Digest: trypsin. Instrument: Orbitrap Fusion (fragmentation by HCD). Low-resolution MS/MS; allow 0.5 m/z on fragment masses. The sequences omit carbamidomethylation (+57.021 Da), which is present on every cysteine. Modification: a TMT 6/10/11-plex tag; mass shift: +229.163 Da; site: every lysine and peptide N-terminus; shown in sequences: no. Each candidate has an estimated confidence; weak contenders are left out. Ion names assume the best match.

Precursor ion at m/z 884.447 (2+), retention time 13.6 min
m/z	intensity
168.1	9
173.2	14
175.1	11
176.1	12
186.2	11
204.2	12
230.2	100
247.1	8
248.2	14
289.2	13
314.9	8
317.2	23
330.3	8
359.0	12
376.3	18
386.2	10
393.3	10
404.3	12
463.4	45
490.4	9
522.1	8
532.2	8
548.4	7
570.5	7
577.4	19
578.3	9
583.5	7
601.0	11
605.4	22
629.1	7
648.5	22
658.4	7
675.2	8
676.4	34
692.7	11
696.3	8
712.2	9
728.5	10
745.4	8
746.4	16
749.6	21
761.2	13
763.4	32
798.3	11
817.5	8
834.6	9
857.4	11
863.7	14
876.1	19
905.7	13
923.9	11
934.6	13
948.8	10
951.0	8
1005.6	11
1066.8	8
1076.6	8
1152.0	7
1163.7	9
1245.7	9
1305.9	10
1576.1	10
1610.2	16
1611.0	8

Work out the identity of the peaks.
{"a1": 289.2, "b1": 317.2, "y1 or a2": 376.3, "b2": 404.3, "y2": 463.4, "a3": 490.4, "a4": 577.4, "b4": 605.4, "a5": 648.5, "b5-H2O": 658.4, "b5": 676.4, "b6-H2O": 745.4, "b6-NH3": 746.4, "y5": 749.6, "b6": 763.4, "b7-NH3": 817.5, "b7": 834.6, "y7": 934.6, "y8": 1005.6, "b10": 1076.6, "y10": 1163.7}

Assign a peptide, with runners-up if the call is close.
* SSNSASAANGNDSK [0.99]

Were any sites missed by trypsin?
Missed sites: 0.

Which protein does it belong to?
Polypyrimidine tract-binding protein 1 (PTBP1, P26599), residues 32 to 45.

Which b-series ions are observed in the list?
b1, b2, b4, b5, b6, b7 and b10.

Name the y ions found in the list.
y2, y5, y7, y8 and y10.